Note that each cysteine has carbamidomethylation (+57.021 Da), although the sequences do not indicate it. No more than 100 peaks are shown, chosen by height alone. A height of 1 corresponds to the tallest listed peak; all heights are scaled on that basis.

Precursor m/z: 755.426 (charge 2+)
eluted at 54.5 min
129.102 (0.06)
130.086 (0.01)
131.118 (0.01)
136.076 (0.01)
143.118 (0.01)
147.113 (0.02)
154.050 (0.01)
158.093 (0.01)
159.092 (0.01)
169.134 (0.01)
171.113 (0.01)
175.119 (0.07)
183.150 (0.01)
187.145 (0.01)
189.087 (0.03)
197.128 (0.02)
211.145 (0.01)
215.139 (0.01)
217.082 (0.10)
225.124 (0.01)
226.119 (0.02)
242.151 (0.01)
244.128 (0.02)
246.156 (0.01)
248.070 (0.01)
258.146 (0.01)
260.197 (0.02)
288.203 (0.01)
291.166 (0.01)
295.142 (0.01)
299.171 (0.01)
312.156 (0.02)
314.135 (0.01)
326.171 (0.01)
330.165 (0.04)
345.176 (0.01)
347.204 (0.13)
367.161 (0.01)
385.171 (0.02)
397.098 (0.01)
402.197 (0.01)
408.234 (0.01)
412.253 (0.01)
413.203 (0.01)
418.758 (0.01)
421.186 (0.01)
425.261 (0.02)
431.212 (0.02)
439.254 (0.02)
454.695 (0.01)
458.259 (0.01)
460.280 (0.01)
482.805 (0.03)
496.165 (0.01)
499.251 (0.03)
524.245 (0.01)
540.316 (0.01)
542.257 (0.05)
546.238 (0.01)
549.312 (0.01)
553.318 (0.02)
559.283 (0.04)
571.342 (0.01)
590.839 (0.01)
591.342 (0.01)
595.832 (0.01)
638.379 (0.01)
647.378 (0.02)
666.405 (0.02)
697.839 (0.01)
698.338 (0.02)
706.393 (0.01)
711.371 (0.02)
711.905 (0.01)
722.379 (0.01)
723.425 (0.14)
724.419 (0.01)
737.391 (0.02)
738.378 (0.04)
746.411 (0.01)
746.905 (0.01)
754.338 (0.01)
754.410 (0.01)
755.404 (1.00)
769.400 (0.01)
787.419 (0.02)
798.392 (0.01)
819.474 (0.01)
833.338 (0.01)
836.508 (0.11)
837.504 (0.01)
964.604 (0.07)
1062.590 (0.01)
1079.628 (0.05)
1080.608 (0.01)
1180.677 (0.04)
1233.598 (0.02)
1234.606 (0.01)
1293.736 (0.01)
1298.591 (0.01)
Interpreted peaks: internal-LG-CO at 143.118, y1-NH3 at 158.093, internal-LG at 171.113, y1 at 175.119, internal-LT-CO at 187.145, a2 at 189.087, internal-LT-H2O at 197.128, internal-LT at 215.139, b2 at 217.082, internal-LQ at 242.151, internal-DK at 244.128, y2 at 288.203, internal-GLQ at 299.171, b3-H2O at 312.156, b3 at 330.165, internal-TDK at 345.176, y3-NH3 at 408.234, internal-LGLQ at 412.253, b4-H2O at 413.203, y7 2+ at 418.758, y3 at 425.261, b4 at 431.212, internal-LTDK at 458.259, y8 2+ at 482.805, y9 2+ at 540.316, b5 at 546.238, y4 at 553.318, y10 2+ at 590.839, y10 2+ 13C at 591.342, y11-H2O 2+ at 638.379, y11 2+ at 647.378, y5 at 666.405, y6-NH3 at 706.393, y12 2+ at 711.905, y6 at 723.425, precursor-H2O 2+ at 746.411, b7-H2O at 769.400, b7 at 787.419, y7-NH3 at 819.474, y7 at 836.508, y8 at 964.604, y9 at 1079.628, y10 at 1180.677
Sequence: SELTDKLGLQHLR (prob. 0.99)
Elemental formula: C65H112N20O21
Theoretical neutral mass: 1508.8311 Da
Bonds covered: 12 of 12
Protein match: ADP-ribosylation factor 5 (ARF5, P84085)
Residues: 137-149
Protein's organism: Homo sapiens
Neutral mass: 1508.837 Da
Stretches of unproven order: none

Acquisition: The biological source of the sample is Homo sapiens. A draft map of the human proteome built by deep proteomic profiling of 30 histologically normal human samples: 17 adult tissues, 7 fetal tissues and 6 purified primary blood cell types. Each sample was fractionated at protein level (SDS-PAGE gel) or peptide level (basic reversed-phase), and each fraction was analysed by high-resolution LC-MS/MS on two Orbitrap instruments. Sample conditions: clinical group: histologically normal; time: fetal; material: liver; extract: basic reversed-phase peptide fractionation; method: basic reversed-phase fractionation, LTQ Orbitrap Elite; fraction: 33. Fragmentation used: HCD.